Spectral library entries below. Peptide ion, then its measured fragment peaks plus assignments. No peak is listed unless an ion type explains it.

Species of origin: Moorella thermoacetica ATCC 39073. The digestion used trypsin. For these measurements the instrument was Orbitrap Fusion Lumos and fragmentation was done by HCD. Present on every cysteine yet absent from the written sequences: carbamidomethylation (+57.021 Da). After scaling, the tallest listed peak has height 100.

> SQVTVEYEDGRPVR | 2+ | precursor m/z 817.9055
216.098 ... 100 = b2+;
584.364 ... 97 = y5+;
175.119 ... 88 = y1+;
699.388 ... 30 = y6+;
398.204 ... 29 = b4-H2O+;
681.379 ... 27 = y6-H2O+;
371.241 ... 26 = y3+;
315.166 ... 25 = b3+;
567.341 ... 24 = y5-NH3+;
810.416 ... 23 = y7-H2O+;
1303.624 ... 22 = y11-NH3+;
497.276 ... 21 = b5-H2O+;
416.215 ... 18 = b4+;
1103.521 ... 18 = y9-NH3+;
496.253 ... 17 = y8++;
682.366 ... 16 = y6-NH3+;
974.470 ... 15 = y8-NH3+;
710.368 ... 15 = y12++;
1302.650 ... 14 = y11-H2O+;
1102.528 ... 14 = y9-H2O+;
1202.584 ... 12 = y10-NH3+;
808.914 ... 11 = precursor-H2O++;
644.325 ... 11 = b6+;
158.093 ... 10 = y1-NH3+;
199.072 ... 10 = b2-NH3+;
626.315 ... 9 = b6-H2O+
Confidence in the match: 90%

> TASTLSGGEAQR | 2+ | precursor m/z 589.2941
175.119 ... 100 = y1+;
704.333 ... 75 = y7+;
617.301 ... 29 = y6+;
817.419 ... 27 = y8+;
1005.498 ... 26 = y10+;
145.097 ... 22 = a2+;
173.092 ... 20 = b2+;
158.093 ... 13 = y1-NH3+;
918.461 ... 12 = y9+;
560.283 ... 8 = y5+;
242.113 ... 8 = b3-H2O+;
343.161 ... 7 = b4-H2O+;
284.161 ... 7 = STL-H2O internal;
303.179 ... 7 = y2+;
374.216 ... 6 = y3+;
258.146 ... 6 = LSG internal;
302.169 ... 5 = STL internal;
686.321 ... 4 = y7-H2O+
Confidence in the match: 99%

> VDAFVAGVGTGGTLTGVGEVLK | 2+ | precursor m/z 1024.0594
1288.712 ... 100 = y14+;
286.140 ... 97 = b3+;
433.208 ... 63 = b4+;
334.140 ... 53 = DAF internal;
545.329 ... 52 = y5+;
1444.804 ... 50 = y16+;
1515.840 ... 48 = y17+;
701.421 ... 43 = y7+;
802.466 ... 37 = y8+;
1130.642 ... 35 = y12+;
215.103 ... 34 = b2+;
1231.688 ... 22 = y13+;
660.335 ... 21 = b7+;
120.081 ... 20 = imm(F);
318.181 ... 20 = AFV internal;
219.114 ... 20 = AF internal;
1387.777 ... 17 = y15+;
915.553 ... 17 = y9+;
1073.624 ... 15 = y11+;
191.118 ... 14 = AF-CO internal;
260.197 ... 14 = y2+;
1270.695 ... 14 = y14-H2O+;
644.400 ... 12 = y6+;
1016.595 ... 12 = y10+;
219.149 ... 12 = FV-CO internal;
343.160 ... 12 = GVGE internal;
359.264 ... 11 = y3+;
247.145 ... 10 = FV internal;
228.135 ... 10 = VAG internal;
147.113 ... 10 = y1+;
187.072 ... 10 = DA internal;
632.340 ... 9 = a7+;
1614.902 ... 9 = y18+;
1426.794 ... 9 = y16-H2O+;
532.280 ... 9 = b5+;
129.102 ... 9 = y1-H2O+;
415.195 ... 8 = b4-H2O+;
385.210 ... 8 = VGEV internal;
1497.817 ... 7 = y17-H2O+;
389.218 ... 7 = AFVA internal
Confidence in the match: 99%

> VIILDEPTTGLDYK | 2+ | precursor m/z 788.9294
213.160 ... 100 = b2+;
185.165 ... 92 = a2+;
894.458 ... 73 = y8+;
1138.528 ... 40 = y10+;
1251.609 ... 35 = y11+;
326.245 ... 28 = b3+;
585.287 ... 28 = PTTGLD internal;
199.181 ... 26 = II-CO internal;
696.355 ... 20 = y6+;
1023.503 ... 18 = y9+;
310.176 ... 18 = y2+;
595.309 ... 18 = y5+;
1364.695 ... 17 = y12+;
227.176 ... 15 = II internal;
342.203 ... 14 = ILD internal;
425.204 ... 12 = y3+;
1005.495 ... 12 = y9-H2O+;
147.113 ... 10 = y1+;
876.443 ... 9 = y8-H2O+;
358.162 ... 8 = LDE internal;
797.406 ... 7 = y7+;
387.189 ... 7 = TGLD internal;
229.119 ... 7 = LD internal;
129.103 ... 7 = y1-H2O+;
136.076 ... 7 = imm(Y);
538.291 ... 6 = y4+;
245.077 ... 6 = DE internal;
130.087 ... 5 = y1-NH3+;
471.245 ... 5 = ILDE internal;
286.140 ... 4 = GLD internal;
357.178 ... 4 = PTTG internal;
171.113 ... 3 = GL internal;
201.124 ... 3 = LD-CO internal;
199.108 ... 3 = PT internal
Confidence in the match: 99%

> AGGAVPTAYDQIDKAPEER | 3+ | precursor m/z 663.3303
817.398 ... 100 = y14++ M+1;
816.898 ... 87 = y14++;
257.125 ... 60 = b4+;
229.130 ... 42 = a4+;
186.088 ... 37 = b3+;
844.417 ... 32 = y7+;
530.258 ... 29 = y4+;
729.390 ... 29 = y6+;
328.198 ... 27 = a5+;
601.295 ... 25 = y5+;
1085.552 ... 19 = y9+;
304.162 ... 17 = y2+;
768.872 ... 17 = y13++ M+1;
768.369 ... 16 = y13++;
1200.583 ... 15 = y10+;
717.849 ... 14 = y12++;
175.119 ... 14 = y1+;
957.502 ... 13 = y8+;
548.236 ... 13 = PTAYD internal;
143.118 ... 12 = AV-CO internal;
1363.653 ... 12 = y11+;
285.155 ... 11 = GGAV internal;
252.134 ... 11 = PTA-H2O internal;
808.390 ... 11 = y14-NH3++;
356.193 ... 11 = b5+;
171.113 ... 11 = AV internal;
682.329 ... 9 = y11++;
270.145 ... 9 = PTA internal;
181.097 ... 8 = PT-H2O internal;
866.936 ... 8 = y15++ M+1;
199.108 ... 7 = PT internal;
807.897 ... 7 = y14-H2O++;
1434.690 ... 6 = y12+;
1068.536 ... 6 = y9-NH3+;
129.066 ... 6 = b2+;
866.426 ... 6 = y15++;
676.291 ... 5 = PTAYDQ internal;
1535.746 ... 5 = y13+
Confidence in the match: 99%